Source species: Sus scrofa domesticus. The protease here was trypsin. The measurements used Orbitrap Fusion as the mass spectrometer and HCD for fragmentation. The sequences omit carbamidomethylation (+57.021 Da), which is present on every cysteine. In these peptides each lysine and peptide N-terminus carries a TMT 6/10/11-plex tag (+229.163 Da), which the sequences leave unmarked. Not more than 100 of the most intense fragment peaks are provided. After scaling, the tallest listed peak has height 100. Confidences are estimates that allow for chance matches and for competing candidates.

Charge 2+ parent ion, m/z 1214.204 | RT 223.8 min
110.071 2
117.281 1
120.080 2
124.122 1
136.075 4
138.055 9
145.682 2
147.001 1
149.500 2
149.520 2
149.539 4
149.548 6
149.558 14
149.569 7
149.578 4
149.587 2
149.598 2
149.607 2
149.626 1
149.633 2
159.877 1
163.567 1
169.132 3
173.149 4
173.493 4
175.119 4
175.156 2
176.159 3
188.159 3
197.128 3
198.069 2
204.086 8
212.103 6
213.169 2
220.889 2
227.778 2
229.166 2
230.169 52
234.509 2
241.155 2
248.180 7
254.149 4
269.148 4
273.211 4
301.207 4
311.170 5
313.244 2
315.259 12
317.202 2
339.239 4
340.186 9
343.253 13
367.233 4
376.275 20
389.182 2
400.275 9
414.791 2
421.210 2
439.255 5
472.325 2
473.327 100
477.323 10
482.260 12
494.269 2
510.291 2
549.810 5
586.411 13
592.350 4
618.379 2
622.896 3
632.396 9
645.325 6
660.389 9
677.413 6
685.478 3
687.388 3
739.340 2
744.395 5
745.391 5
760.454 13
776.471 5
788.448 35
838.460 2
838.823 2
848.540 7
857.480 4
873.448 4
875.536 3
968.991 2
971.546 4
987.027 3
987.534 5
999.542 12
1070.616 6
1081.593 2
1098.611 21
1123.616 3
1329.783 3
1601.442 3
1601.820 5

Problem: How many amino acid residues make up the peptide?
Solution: A total of 18 residues.

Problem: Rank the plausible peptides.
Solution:
* IGPYQPNVPVGIDYVIPK | 0.99

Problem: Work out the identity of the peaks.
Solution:
376.275	y1
473.327	y2
586.411	y3
685.478	y4
848.540	y5
1329.783	y10
343.253	b1
400.275	b2
660.389	b4
788.448	b5
999.542	b7
1098.611	b8
1081.593	b8-NH3
315.259	a1
632.396	a4
760.454	a5
971.546	a7
1070.616	a8
169.132	int VP-CO
197.128	int VP
212.103	int PN
254.149	int PVG
311.170	int PNV
367.233	int PVGI
389.182	int PYQ
482.260	int PVGID
645.325	int PVGIDY
136.075	Y immonium
230.169	tag ion

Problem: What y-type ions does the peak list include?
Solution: y1, y2, y3, y4, y5 and y10.

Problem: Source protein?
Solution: Matrin-3 (MATR3, A0A0B8RVQ4), residues 783 to 800.